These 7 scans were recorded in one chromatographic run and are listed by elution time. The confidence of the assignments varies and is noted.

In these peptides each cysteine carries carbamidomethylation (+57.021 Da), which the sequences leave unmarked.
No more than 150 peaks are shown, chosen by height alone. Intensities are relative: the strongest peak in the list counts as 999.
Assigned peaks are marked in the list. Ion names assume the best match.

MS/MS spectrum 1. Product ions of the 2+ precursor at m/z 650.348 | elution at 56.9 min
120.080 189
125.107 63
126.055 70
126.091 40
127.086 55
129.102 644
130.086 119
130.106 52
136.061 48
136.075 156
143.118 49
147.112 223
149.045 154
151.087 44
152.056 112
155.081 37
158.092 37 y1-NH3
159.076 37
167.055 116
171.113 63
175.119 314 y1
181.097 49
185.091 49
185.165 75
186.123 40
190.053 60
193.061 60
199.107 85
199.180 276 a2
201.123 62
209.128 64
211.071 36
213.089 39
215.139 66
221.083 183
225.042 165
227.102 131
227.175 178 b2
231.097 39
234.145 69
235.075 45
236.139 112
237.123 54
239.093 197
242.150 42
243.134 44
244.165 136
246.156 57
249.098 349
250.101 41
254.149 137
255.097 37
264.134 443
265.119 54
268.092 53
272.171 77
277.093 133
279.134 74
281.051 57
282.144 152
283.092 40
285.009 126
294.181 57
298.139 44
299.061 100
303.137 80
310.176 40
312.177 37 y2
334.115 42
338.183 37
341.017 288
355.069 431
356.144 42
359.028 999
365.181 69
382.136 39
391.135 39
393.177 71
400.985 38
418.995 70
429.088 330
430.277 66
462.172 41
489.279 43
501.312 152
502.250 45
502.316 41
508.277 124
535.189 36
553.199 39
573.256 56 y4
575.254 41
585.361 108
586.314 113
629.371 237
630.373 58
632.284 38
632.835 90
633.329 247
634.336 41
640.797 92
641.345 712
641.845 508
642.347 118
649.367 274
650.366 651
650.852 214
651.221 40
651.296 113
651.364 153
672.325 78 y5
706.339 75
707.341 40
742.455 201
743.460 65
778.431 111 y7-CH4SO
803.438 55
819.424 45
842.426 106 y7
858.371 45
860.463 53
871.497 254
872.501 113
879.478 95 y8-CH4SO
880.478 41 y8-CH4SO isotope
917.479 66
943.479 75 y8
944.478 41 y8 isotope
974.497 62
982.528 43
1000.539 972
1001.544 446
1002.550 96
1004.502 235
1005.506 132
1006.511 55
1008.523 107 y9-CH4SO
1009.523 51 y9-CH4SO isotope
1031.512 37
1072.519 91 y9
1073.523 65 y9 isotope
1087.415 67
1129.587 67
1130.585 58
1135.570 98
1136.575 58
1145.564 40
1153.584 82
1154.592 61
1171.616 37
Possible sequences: {"LLETGLVNM[+15.9949]HR as its M+1 isotope": "65%"}
Neutral mass: 1298.681 Da (M+1 peak)

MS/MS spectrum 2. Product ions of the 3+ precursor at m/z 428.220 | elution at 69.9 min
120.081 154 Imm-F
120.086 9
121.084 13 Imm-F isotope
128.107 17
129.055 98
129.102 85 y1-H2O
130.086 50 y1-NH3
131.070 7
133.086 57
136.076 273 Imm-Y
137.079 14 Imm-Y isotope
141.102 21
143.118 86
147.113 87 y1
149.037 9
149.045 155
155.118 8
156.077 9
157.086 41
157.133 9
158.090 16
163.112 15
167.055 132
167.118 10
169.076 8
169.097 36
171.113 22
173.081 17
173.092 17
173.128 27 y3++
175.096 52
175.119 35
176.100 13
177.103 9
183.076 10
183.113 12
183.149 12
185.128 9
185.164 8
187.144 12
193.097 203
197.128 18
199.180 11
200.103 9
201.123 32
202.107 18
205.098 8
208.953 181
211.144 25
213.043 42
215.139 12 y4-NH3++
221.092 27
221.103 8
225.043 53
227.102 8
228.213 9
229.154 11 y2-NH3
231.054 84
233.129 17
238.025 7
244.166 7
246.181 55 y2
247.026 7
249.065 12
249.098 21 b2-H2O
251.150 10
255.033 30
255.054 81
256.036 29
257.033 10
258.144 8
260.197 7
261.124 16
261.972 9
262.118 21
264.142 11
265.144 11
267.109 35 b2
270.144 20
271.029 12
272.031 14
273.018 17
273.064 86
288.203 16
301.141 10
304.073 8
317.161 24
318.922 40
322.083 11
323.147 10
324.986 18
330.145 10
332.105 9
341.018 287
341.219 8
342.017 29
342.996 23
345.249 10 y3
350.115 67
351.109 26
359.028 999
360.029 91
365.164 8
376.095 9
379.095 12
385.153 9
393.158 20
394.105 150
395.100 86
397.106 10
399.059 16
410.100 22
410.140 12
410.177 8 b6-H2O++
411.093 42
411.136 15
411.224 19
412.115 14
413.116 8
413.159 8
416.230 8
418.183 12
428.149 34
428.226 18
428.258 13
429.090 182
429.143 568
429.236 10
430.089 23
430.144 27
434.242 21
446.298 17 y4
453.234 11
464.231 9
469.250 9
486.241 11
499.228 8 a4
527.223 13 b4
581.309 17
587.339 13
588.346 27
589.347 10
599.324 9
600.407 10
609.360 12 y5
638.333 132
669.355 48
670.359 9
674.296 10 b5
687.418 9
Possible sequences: {"EHPYFYTVVK": "90%"}
Modified residues: none
Theoretical neutral mass: 1281.6394 Da
Cleavages seen: 7 of 9
Neutral mass: 1281.638 Da
Order not shown by the fragments: E1-H2, P3-Y4

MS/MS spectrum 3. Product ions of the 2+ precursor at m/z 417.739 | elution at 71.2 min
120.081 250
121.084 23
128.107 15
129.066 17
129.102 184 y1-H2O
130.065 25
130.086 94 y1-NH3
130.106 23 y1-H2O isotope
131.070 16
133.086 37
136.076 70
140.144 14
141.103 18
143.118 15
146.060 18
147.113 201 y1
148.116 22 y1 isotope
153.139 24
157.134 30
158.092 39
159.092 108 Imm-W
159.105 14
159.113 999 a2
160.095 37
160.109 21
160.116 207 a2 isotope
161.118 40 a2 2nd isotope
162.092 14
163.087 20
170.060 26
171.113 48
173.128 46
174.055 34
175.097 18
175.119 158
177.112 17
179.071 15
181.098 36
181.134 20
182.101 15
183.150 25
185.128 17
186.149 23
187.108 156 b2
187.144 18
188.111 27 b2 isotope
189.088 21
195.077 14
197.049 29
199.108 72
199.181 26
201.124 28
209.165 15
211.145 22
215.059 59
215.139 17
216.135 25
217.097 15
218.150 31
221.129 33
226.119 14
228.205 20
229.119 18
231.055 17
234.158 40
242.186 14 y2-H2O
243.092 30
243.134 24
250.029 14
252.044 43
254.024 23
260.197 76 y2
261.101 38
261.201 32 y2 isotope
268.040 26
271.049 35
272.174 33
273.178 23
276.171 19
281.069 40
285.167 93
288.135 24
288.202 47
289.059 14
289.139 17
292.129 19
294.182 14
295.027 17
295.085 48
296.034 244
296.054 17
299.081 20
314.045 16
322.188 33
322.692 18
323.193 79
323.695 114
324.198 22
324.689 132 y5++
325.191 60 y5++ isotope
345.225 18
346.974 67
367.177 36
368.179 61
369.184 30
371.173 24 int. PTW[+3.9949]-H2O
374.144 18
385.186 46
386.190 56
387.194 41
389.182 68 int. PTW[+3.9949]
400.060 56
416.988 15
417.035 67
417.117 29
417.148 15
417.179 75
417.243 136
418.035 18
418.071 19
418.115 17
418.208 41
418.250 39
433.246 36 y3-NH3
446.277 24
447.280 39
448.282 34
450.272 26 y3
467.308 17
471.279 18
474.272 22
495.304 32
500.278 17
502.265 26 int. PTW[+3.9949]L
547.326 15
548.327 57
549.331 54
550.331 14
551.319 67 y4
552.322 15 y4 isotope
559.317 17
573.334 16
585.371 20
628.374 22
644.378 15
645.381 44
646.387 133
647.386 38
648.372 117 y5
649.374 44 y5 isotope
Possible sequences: {"SVPTW[+3.9949]LK": "90%"}
Modified residues: oxidation to kynurenine on W5
Theoretical neutral mass: 833.4647 Da
Cleavages seen: 5 of 6
Neutral mass: 833.463 Da
Order not shown by the fragments: S1-V2

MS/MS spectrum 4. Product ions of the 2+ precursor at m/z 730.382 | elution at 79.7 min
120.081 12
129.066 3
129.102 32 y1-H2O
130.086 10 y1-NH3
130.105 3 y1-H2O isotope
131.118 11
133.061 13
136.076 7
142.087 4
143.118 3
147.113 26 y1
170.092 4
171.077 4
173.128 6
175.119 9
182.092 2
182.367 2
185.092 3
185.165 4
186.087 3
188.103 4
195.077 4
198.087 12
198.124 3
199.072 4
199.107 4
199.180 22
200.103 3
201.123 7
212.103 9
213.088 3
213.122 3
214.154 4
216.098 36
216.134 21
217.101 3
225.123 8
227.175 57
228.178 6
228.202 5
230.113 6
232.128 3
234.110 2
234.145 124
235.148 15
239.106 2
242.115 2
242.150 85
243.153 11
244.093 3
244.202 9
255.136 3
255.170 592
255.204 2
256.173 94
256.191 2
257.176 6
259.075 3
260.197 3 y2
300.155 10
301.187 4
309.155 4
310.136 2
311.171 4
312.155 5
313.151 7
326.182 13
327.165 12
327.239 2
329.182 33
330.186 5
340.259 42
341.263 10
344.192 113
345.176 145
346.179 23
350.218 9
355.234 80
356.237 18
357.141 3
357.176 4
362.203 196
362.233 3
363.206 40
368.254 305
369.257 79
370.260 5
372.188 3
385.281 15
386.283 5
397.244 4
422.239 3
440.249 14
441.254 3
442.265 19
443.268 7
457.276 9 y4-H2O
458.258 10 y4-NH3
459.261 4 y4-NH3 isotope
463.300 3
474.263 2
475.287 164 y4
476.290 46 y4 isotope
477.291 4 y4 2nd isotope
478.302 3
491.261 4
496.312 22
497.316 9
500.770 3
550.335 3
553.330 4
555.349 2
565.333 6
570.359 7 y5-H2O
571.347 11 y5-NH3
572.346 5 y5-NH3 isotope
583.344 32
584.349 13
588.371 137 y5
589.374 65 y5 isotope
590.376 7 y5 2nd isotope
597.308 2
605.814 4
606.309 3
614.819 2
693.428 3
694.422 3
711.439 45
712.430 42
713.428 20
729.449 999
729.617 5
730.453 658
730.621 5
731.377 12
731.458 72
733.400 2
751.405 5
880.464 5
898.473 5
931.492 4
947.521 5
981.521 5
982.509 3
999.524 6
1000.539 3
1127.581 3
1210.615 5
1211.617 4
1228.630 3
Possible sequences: {"LNNQCELLSQLK": "80%"}
Neutral mass: 1458.749 Da

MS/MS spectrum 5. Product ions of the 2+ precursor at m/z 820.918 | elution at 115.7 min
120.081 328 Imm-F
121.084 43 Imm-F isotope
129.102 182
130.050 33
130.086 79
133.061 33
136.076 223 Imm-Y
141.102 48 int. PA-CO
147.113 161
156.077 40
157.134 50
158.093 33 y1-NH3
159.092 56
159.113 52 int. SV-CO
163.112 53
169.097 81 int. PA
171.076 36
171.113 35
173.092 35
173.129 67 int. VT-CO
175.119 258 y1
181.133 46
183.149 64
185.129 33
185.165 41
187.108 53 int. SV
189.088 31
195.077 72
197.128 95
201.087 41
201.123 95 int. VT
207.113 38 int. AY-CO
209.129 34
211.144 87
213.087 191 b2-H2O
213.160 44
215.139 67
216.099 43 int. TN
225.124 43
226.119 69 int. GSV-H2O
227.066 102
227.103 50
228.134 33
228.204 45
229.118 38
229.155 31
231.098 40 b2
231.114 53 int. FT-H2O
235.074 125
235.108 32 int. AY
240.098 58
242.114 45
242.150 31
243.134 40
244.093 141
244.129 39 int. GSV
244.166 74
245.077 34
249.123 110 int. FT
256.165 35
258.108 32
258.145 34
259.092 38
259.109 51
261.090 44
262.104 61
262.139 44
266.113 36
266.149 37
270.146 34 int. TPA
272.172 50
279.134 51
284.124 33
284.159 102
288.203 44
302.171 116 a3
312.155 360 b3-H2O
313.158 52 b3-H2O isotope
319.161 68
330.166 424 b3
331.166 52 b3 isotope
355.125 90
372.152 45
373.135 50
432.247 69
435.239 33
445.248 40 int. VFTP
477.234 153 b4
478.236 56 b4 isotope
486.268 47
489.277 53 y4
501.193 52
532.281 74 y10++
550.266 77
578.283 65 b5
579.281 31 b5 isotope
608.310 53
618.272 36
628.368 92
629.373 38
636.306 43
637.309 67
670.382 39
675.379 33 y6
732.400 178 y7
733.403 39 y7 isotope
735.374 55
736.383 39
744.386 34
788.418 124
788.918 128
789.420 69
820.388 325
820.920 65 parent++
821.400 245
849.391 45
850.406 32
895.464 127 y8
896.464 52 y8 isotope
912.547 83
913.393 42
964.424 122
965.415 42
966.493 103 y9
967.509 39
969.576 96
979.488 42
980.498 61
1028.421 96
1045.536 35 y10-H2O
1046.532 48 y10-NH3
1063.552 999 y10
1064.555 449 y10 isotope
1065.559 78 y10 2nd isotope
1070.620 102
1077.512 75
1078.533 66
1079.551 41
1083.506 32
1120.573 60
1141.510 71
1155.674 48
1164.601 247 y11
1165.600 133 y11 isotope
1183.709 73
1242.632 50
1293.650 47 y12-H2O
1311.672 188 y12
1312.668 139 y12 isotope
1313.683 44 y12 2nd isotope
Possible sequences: {"[+42.0106]-TSVFTPAYGSVTNVR": "90%"}
Modified residues: acetylation on the N-terminus
Theoretical neutral mass: 1639.8206 Da
Cleavages seen: 10 of 14
Neutral mass: 1639.821 Da
Order not shown by the fragments: T1-S2, S10-V11, T12-V14

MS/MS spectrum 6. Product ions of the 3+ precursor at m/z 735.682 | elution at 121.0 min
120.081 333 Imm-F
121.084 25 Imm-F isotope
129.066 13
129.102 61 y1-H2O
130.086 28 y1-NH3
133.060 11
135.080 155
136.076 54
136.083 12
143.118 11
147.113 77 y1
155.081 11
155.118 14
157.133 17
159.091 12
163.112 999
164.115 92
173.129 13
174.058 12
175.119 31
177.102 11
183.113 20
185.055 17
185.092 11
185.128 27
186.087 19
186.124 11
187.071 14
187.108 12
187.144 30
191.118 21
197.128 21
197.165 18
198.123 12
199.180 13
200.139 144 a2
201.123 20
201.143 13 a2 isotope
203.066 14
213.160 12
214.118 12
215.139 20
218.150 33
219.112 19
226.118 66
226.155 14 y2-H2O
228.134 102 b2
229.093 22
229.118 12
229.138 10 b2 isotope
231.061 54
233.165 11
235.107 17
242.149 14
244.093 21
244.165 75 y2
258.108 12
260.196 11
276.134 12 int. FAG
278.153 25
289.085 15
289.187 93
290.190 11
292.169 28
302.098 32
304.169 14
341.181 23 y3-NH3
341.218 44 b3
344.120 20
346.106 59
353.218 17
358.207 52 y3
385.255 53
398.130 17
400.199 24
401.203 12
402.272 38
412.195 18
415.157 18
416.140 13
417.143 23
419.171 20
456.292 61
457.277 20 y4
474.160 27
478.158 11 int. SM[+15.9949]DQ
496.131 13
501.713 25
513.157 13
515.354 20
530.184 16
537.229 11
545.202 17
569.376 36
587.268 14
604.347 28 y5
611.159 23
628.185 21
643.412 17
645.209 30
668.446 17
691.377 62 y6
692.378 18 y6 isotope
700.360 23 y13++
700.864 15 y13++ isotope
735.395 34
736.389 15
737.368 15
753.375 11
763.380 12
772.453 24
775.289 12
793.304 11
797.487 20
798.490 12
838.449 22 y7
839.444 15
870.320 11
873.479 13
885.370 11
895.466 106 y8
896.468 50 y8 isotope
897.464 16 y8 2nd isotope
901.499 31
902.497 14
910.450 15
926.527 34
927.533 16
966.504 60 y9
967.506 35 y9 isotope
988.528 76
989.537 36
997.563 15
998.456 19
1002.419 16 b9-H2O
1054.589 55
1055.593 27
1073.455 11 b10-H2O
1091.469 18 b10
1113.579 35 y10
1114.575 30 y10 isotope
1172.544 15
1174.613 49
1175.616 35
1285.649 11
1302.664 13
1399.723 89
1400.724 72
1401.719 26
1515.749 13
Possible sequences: {"NLIDSM[+15.9949]DQSAFAGFSFVNPK as its M+1 isotope": "99%"}
Modified residues: oxidation on M6
Theoretical neutral mass: 2203.0256 Da
Cleavages seen: 13 of 19
Neutral mass: 2204.024 Da (M+1 peak)
Order not shown by the fragments: N1-L2, D4-D7, Q8-A10

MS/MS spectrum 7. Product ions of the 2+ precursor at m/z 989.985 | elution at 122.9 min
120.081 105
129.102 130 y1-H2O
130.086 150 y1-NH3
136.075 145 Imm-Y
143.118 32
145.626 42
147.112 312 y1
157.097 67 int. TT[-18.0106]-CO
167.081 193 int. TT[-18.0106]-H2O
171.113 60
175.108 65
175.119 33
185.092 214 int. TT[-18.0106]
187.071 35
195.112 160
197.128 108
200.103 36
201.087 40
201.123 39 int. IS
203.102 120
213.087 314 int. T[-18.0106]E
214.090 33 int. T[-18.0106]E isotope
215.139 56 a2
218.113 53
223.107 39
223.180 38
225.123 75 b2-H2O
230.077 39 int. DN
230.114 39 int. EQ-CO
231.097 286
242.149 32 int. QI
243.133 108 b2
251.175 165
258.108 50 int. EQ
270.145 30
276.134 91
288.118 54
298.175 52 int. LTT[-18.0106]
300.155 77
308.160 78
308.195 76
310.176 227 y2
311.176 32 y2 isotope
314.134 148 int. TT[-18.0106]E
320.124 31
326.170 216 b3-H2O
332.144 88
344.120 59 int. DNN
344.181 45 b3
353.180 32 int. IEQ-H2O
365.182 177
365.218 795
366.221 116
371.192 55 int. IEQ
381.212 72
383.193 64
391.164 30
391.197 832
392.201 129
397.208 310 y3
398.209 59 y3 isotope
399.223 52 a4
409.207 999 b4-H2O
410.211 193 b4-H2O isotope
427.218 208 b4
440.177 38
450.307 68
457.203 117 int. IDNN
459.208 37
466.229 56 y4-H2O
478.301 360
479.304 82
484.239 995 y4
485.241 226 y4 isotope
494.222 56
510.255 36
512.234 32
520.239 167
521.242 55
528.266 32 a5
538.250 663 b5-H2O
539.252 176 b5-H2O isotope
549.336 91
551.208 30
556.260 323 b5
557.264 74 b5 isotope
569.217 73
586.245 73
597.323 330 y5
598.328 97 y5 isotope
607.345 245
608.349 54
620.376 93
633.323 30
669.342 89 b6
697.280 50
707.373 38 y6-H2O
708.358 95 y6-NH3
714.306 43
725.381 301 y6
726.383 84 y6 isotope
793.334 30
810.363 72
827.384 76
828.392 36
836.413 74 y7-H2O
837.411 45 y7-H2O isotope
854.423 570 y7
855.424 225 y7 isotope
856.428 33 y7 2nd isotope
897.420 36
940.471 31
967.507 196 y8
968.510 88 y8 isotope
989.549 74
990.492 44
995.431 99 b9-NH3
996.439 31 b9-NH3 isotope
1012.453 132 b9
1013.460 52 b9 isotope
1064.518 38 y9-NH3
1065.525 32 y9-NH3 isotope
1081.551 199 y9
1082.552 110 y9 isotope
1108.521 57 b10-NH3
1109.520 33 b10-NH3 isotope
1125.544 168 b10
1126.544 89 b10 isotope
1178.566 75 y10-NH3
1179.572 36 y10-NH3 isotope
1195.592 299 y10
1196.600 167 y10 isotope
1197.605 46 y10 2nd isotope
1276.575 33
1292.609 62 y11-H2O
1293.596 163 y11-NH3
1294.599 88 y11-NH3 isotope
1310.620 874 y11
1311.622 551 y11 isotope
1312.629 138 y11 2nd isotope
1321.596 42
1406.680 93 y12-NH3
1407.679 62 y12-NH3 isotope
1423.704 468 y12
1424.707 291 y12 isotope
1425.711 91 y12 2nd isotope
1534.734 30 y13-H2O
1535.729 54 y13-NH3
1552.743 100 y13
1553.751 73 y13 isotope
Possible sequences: {"ELTT[-18.0106]EIDNNIEQISSYK": "50%", "ELT[-18.0106]TEIDNNIEQISSYK": "35%"}
Neutral mass: 1977.955 Da

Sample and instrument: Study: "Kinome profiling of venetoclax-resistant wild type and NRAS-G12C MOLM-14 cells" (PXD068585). Origin (species): Homo sapiens. The study asks how acute myeloid leukemia cells become resistant to venetoclax and gilteritinib, with RAS pathway stimulation as the suspected cause. Kinome profiling by multiplexed kinase inhibitor bead enrichment compared MOLM-14 cells with wild type or G12C-mutant NRAS, either treatment-naive or venetoclax resistant. Experimental condition: strain: MOLM-14; material: cells; genotype: NRAS G12C; extract: multiplexed kinase inhibitor bead enrichment. Cleaved with trypsin. Mass spectrometer: Q Exactive HF. Fragmentation method: HCD.